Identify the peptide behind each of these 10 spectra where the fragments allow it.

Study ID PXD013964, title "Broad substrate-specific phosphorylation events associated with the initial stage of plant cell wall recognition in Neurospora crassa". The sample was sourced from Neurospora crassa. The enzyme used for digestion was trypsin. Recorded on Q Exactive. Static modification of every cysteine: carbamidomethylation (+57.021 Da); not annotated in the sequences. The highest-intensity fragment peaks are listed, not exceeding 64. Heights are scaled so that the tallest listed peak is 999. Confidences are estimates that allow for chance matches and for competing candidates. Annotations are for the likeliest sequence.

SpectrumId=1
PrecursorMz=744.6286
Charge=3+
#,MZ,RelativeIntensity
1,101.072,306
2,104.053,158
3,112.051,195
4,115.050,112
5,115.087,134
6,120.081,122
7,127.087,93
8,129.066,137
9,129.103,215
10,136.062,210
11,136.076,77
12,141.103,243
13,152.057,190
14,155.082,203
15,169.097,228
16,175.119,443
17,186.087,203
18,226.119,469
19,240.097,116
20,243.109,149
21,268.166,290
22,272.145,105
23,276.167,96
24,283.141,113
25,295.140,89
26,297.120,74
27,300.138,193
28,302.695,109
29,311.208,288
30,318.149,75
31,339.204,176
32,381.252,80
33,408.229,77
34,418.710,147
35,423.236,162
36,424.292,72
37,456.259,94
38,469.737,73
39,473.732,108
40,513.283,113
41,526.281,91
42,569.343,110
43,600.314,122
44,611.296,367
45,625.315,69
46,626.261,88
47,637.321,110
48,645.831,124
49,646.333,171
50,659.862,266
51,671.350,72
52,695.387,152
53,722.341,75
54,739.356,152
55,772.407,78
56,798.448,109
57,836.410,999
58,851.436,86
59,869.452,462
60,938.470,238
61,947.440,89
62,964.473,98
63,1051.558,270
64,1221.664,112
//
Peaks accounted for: 101.07 = imm. Q, 104.05 = imm. M, 120.08 = imm. F, 175.12 = y1, 243.11 = internal-GQG, 276.17 = y2, 283.14 = internal-PQG, 300.14 = b3-H2O, 318.15 = b3, 418.71 = y7 2+, 423.24 = y3, 473.73 = y8-H2O 2+, 611.30 = y5, 739.36 = y6, 836.41 = y7, 947.44 = y8-NH3, 964.47 = y8
Proposed peptide: MSVSST[Phospho]S[Phospho]GQGGQQPQGMFTR picked at isotope +1 (15%); alternatively MSVSS[Phospho]TS[Phospho]GQGGQQPQGMFTR picked at isotope +1 (15%); alternatively MSVS[Phospho]STS[Phospho]GQGGQQPQGMFTR picked at isotope +1 (15%); alternatively MSVSS[Phospho]T[Phospho]SGQGGQQPQGMFTR picked at isotope +1 (10%)
The doubt is over which residue is modified.

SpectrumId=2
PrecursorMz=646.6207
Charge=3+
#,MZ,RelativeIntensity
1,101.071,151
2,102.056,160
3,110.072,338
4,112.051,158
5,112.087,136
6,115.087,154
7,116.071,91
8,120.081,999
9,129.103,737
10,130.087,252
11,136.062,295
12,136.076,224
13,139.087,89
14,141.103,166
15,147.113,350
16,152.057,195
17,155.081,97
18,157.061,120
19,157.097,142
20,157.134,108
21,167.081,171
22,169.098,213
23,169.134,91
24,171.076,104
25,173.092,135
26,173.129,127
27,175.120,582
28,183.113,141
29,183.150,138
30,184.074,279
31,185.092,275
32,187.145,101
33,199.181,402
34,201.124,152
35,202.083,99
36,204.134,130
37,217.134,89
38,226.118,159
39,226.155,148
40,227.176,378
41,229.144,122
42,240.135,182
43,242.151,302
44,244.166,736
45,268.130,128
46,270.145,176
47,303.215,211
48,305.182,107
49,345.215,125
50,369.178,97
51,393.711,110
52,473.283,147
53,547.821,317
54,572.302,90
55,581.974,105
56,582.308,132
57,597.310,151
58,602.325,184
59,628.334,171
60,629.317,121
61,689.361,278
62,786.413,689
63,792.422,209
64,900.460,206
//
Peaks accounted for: 110.07 = imm. H, 120.08 = imm. F, 129.10 = y1-H2O, 130.09 = y1-NH3, 147.11 = y1, 157.06 = b2-H3PO4, 201.12 = y4-NH3 2+, 204.13 = y2, 270.15 = b3-H3PO4, 305.18 = y3
Proposed peptide: S[Phospho]SLSSNFSNGSFSHLTGK picked at isotope +1 (25%); alternatively SS[Phospho]LSSNFSNGSFSHLTGK picked at isotope +1 (20%); alternatively SSLSSNFSNGSFS[Phospho]HLTGK picked at isotope +1 (10%); alternatively SSLSSNFSNGS[Phospho]FSHLTGK picked at isotope +1 (10%)
The doubt is over which residue is modified.

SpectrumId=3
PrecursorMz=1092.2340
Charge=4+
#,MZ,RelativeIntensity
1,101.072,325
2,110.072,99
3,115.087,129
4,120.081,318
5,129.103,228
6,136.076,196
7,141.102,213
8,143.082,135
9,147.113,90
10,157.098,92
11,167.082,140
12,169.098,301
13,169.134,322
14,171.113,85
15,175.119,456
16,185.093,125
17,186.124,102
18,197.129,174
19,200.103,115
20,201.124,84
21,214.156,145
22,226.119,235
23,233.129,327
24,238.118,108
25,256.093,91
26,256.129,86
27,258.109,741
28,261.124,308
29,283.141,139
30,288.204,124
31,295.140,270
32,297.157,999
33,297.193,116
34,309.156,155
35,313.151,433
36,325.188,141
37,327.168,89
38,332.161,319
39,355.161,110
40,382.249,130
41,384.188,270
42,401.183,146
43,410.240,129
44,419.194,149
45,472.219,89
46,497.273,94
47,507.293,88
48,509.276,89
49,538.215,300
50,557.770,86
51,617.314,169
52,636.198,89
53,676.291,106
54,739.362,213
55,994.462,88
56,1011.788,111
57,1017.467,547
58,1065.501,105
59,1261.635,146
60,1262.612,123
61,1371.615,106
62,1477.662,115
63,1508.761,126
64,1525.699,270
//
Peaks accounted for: nothing assigned
Proposed peptide: not identified

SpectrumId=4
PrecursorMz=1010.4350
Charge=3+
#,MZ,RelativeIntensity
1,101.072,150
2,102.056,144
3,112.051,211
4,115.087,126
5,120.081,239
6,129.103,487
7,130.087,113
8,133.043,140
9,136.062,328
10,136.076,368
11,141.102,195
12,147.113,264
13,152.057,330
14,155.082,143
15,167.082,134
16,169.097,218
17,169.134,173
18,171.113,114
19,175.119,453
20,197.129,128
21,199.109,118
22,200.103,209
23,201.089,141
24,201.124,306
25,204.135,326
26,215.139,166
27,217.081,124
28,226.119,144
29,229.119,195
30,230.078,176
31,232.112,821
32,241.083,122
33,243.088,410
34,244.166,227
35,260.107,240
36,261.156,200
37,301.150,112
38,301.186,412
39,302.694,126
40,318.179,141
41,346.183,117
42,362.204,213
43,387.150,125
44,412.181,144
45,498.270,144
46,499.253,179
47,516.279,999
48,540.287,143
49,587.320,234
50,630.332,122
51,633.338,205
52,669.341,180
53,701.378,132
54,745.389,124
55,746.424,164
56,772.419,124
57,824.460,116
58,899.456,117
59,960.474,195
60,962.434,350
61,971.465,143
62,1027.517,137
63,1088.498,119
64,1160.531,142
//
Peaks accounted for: 102.06 = imm. E, 175.12 = y1, 230.08 = b2, 346.18 = y3, 412.18 = b4-H3PO4, 630.33 = y7, 701.38 = y8, 971.47 = y11-NH3, 1160.53 = y13
Proposed peptide: DNLS[Phospho]LM[Oxidation]PGAADDATSLAEGDSEAAAAAAGNR picked at isotope +1 (65%)

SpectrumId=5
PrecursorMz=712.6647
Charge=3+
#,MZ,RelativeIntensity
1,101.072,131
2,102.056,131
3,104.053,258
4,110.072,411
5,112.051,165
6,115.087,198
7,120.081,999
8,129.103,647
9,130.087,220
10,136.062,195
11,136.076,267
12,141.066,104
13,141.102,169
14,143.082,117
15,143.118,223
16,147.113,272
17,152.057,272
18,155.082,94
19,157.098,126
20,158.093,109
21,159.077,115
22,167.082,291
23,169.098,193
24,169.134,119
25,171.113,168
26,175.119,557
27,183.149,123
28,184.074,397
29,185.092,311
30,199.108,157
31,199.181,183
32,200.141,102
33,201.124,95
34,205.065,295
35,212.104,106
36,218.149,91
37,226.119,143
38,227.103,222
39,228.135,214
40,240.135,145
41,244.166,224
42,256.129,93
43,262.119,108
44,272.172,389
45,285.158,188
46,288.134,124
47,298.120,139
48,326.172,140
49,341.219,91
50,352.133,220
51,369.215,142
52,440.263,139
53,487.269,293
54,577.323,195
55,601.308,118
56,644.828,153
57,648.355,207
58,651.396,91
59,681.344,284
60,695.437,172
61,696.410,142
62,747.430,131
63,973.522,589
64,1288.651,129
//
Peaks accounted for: 102.06 = imm. E, 104.05 = imm. M, 110.07 = imm. H, 120.08 = imm. F, 141.07 = b2-CH4SO, 158.09 = y1-NH3, 175.12 = y1, 205.07 = b2, 272.17 = y2, 285.16 = internal-NLG, 288.13 = b3-CH4SO, 326.17 = internal-PEV, 352.13 = b3, 440.26 = y4-H3PO4, 487.27 = y9-H3PO4 2+, 577.32 = y5-H3PO4, 644.83 = y12-H3PO4 2+, 648.36 = y6-H3PO4, 747.43 = y7-H3PO4, 973.52 = y9-H3PO4, 1288.65 = y12-H3PO4
Proposed peptide: M[Oxidation]GFNLGLPSMPEVAHS[Phospho]VPR picked at isotope +1 (95%)
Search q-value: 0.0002

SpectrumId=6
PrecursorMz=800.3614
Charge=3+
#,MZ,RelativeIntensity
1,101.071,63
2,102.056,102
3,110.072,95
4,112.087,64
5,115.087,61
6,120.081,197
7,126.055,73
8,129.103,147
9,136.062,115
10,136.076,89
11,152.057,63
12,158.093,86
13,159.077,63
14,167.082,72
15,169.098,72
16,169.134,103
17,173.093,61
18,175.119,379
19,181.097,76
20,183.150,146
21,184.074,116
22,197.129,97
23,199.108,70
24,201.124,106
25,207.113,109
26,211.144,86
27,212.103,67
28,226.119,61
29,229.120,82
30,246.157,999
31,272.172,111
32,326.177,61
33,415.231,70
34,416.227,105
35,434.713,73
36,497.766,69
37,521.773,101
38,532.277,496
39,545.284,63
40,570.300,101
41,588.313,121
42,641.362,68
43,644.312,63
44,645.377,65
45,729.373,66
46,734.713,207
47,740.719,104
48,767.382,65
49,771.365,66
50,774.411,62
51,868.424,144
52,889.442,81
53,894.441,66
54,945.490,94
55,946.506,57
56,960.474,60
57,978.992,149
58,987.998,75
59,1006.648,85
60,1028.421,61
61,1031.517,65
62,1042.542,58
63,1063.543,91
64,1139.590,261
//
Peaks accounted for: 112.09 = imm. R-NH3, 120.08 = imm. F, 158.09 = y1-NH3, 175.12 = y1, 181.10 = y3 2+, 246.16 = y2, 497.77 = b9-H3PO4 2+, 521.77 = y9 2+, 570.30 = y10 2+, 644.31 = b6-H3PO4, 729.37 = y6-H2O, 767.38 = p-H3PO4 3+, 771.37 = y13-H2O 2+, 945.49 = y8, 1042.54 = y9, 1139.59 = y10
Proposed peptide: S[Phospho]FSSPRPPRS[Phospho]PPPTVTWDAR picked at isotope +1 (30%); alternatively SFSS[Phospho]PRPPRS[Phospho]PPPTVTWDAR picked at isotope +1 (25%); alternatively SFS[Phospho]SPRPPRS[Phospho]PPPTVTWDAR picked at isotope +1 (5%)
The doubt is over which residue is modified.

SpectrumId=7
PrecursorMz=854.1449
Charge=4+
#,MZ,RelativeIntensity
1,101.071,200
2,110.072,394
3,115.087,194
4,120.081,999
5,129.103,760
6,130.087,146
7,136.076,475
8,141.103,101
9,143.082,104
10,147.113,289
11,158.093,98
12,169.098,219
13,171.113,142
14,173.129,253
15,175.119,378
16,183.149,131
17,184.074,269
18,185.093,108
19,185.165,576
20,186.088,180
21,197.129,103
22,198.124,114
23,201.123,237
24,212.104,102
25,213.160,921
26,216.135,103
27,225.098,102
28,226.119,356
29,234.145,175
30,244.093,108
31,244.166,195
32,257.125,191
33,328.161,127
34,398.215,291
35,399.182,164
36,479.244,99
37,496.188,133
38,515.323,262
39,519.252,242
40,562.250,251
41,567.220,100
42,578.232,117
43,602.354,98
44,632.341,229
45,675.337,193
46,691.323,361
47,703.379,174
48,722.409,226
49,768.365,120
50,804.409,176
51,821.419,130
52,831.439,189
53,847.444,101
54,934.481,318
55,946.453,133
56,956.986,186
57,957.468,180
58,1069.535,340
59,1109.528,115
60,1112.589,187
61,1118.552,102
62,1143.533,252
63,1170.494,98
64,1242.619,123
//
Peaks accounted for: 110.07 = imm. H, 120.08 = imm. F, 129.10 = y1-H2O, 130.09 = y1-NH3, 147.11 = y1, 201.12 = y4-NH3 2+, 216.14 = y2-H2O, 234.15 = y2, 515.32 = y5, 602.35 = y6, 1112.59 = y12
Proposed peptide: GNDS[Phospho]VSHANAFSLLADAGDHPGSPPSASASPALSK picked at isotope +1 (25%); alternatively GNDSVS[Phospho]HANAFSLLADAGDHPGSPPSASASPALSK picked at isotope +1 (15%); alternatively GNDSVSHANAFS[Phospho]LLADAGDHPGSPPSASASPALSK picked at isotope +1 (5%)
The doubt is over which residue is modified.

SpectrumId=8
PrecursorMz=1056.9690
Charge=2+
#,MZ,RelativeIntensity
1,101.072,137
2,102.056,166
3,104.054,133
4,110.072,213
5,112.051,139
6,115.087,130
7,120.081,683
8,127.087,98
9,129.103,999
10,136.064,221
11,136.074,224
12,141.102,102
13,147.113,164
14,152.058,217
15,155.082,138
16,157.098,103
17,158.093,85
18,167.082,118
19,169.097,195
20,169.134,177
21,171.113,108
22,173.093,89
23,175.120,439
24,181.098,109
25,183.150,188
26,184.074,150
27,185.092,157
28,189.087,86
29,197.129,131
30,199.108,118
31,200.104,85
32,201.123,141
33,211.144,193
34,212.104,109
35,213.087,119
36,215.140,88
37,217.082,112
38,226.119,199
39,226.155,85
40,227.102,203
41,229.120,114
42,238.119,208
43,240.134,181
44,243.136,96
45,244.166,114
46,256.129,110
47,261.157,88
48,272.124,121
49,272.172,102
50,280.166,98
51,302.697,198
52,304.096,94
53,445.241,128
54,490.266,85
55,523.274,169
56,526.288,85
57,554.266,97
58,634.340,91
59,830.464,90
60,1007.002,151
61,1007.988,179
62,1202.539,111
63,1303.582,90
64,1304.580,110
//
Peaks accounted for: 102.06 = imm. E, 104.05 = imm. M, 110.07 = imm. H, 155.08 = b2-H2O, 158.09 = y1-NH3, 173.09 = b2, 175.12 = y1, 256.13 = b3-H3PO4, 523.27 = y4, 1007.00 = p-H3PO4 2+, 1202.54 = y11, 1303.58 = y12, 1304.58 = y12 13C
Proposed peptide: ATT[Phospho]MPLLTSTMSSGEPNHR picked at isotope +2 (60%); alternatively ATTMPLLT[Phospho]STMSSGEPNHR picked at isotope +2 (10%); alternatively AT[Phospho]TMPLLTSTMSSGEPNHR picked at isotope +2 (5%)
The doubt is over which residue is modified.

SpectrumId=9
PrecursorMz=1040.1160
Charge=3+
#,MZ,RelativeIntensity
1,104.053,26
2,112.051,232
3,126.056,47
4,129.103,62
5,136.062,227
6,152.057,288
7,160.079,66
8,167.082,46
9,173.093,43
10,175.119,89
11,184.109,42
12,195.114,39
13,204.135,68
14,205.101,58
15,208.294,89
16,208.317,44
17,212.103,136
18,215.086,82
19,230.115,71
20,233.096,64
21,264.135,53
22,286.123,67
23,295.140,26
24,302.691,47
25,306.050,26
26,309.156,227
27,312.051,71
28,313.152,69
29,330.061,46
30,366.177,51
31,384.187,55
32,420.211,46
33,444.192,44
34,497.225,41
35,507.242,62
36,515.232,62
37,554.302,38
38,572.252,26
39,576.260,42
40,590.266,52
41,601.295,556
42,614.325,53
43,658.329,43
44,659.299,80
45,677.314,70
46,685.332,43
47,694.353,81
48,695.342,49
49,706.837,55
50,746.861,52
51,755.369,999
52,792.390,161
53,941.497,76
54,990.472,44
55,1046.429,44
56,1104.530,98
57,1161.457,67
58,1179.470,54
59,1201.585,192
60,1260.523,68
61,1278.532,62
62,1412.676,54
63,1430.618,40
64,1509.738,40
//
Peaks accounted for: 104.05 = imm. M, 173.09 = internal-AT, 175.12 = y1, 184.11 = internal-PN-CO, 195.11 = internal-PP, 205.10 = internal-TM-CO, 212.10 = internal-PN, 215.09 = internal-TM-H2O, 233.10 = internal-TM, 295.14 = internal-PTN-H2O, 309.16 = internal-PPN, 313.15 = internal-PTN, 601.30 = y12 2+, 658.33 = b7-H3PO4, 677.31 = y7-H2O, 695.34 = y7, 706.84 = y14 2+, 746.86 = y15-NH3 2+, 755.37 = y15 2+, 792.39 = y8, 1104.53 = y11, 1201.59 = y12, 1412.68 = y14, 1509.74 = y15
Proposed peptide: ALATS[Phospho]TMSS[Phospho]PENSAVPPNPPTNPSSASTSR picked at isotope +2 (20%); alternatively ALAT[Phospho]STMSS[Phospho]PENSAVPPNPPTNPSSASTSR picked at isotope +2 (15%); alternatively ALATST[Phospho]MSS[Phospho]PENSAVPPNPPTNPSSASTSR picked at isotope +2 (10%); alternatively ALATSTMS[Phospho]S[Phospho]PENSAVPPNPPTNPSSASTSR picked at isotope +2 (5%)
The doubt is over which residue is modified.

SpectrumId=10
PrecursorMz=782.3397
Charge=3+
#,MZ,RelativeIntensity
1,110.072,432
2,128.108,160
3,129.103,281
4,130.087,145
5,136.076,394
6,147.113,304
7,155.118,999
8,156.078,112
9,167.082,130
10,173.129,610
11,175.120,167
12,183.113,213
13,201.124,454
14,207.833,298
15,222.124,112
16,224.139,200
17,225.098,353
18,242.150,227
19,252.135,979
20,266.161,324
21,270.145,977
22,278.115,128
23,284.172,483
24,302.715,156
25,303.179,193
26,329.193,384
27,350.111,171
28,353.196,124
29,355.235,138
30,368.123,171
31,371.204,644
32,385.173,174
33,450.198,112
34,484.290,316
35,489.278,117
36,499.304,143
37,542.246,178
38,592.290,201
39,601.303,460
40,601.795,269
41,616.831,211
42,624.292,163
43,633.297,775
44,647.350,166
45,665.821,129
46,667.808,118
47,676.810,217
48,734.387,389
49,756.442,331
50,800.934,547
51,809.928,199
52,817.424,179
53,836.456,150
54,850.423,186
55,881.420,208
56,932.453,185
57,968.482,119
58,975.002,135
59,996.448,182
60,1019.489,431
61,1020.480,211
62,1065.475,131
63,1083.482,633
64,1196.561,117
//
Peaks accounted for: 136.08 = imm. Y, 175.12 = y1, 303.18 = y2, 489.28 = y4, 756.44 = y7
Proposed peptide: AIS[Phospho]PMPSPAN[Deamidated]GGPY[Phospho]SPGLVSQR picked at isotope +1 (25%)